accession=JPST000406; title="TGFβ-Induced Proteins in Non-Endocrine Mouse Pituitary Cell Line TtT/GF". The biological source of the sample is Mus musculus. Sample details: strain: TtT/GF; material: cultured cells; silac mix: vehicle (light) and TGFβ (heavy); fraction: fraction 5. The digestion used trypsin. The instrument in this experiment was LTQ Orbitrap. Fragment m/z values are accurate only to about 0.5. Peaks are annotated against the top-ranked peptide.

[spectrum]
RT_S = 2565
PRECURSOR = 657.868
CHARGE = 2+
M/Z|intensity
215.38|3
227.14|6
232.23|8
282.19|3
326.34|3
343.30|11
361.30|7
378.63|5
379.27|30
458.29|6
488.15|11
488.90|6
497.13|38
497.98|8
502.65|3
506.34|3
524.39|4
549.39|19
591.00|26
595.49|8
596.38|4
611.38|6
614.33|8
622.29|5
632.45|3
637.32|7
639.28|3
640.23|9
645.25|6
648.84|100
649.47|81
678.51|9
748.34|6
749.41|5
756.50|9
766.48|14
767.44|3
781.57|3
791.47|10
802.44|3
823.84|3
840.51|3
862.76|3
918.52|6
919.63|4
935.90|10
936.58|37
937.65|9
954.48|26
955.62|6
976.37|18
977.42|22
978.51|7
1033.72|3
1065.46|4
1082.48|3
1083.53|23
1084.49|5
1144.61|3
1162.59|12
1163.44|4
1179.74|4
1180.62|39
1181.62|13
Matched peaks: y2 +EK[+6.0201] (282.19), y3 +P (379.27), y5 +GL (549.39), y6 +E (678.51), y7 +L (791.47), y8 +Y (954.48), y9 +E (1083.53), y10 +P (1180.62), y10^2 (591.00), b2 +K[+6.0201]P (232.23), b4 +EY (524.39), b5 +L (637.32), b6 +E (766.48), b8 +GL (936.58), b9 +P (1033.72), b10 +E (1162.59), b3-H2O (343.30), b4-H2O (506.34), b6-H2O (748.34), b8-H2O (918.52), b10-H2O (1144.61), parent-H2O^2 (648.84), b6 M+1 (767.44), b8 M+1 (937.65), y8 M+1 (955.62), y9 M+1 (1084.49), b10 M+1 (1163.44), y10 M+1 (1181.62)
What it could be:
* K[+6.0201]PEYLEGLPEK[+6.0201] 99%
Modifications: a heavy SILAC label on K1 and a heavy SILAC label on K11 | Molecular formula: C48[13C]12H95N13O19 | Monoisotopic mass: 1313.7270 Da | Matched intensity: 57% | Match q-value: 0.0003